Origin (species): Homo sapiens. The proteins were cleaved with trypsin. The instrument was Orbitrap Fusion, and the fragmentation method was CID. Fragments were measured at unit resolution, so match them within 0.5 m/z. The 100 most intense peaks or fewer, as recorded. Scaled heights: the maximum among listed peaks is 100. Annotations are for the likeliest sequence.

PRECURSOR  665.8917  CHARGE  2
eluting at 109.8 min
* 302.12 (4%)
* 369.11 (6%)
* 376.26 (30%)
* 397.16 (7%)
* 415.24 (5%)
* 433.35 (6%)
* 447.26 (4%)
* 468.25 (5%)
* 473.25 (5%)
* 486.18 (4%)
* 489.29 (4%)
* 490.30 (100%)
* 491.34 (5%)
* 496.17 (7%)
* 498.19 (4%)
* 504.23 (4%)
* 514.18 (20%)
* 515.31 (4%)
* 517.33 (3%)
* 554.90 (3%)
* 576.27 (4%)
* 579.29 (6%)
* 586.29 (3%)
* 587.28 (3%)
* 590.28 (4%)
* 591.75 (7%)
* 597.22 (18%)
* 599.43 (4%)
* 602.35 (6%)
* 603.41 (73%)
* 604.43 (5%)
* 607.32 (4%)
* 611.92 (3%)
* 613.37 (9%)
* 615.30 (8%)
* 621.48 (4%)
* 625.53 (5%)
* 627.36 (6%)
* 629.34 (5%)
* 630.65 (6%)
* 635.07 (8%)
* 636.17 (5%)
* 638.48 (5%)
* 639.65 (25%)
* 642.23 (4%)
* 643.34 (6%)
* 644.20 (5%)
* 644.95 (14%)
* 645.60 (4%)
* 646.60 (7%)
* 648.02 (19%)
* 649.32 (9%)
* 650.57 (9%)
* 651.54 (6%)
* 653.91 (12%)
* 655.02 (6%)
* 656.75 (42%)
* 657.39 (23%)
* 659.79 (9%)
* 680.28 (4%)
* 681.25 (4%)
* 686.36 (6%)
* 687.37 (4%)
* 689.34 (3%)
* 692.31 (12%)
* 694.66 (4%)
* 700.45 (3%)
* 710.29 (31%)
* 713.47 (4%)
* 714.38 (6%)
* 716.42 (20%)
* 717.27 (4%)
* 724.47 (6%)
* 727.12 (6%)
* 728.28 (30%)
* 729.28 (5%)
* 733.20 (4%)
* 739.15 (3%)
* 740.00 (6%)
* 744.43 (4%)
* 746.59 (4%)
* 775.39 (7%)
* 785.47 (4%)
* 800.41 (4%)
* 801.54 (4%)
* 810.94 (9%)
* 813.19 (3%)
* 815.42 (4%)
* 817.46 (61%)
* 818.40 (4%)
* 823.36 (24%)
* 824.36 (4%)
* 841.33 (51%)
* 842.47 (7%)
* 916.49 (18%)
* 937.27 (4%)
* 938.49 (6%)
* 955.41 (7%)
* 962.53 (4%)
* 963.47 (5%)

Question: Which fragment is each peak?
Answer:
y1 +K(+229.16)	376.26
y2 +N	490.30
y3 +I	603.41
y4 +L	716.42
y5 +T	817.46
y6 +V	916.49
b3 +EGD	302.12
b5 +IV	514.18
b6 +T	615.30
b7 +L	728.28
b8 +I	841.33
b9 +N	955.41
y2-NH3	473.25
y3-NH3	586.29
y5-NH3	800.41
b4-H2O	397.16
b5-H2O	496.17
b6-H2O	597.22
b7-H2O	710.29
b8-H2O	823.36
precursor-H2O²⁺	656.75
y2 M+1	491.34
y3 M+1	604.43
y4 M+1	717.27
b7 M+1	729.28
y5 M+1	818.40
b8-H2O M+1	824.36
b8 M+1	842.47

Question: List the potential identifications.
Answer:
1. EGDIVTLINK(+229.16) (prob. 99%)

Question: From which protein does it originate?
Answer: SH3 domain-containing kinase-binding protein 1 (SH3KBP1, Q96B97), residues 290 to 299.

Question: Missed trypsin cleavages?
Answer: No site was missed.

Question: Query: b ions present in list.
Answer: b3, b5, b6, b7, b8 and b9.

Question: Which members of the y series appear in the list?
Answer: y1, y2, y3, y4, y5 and y6.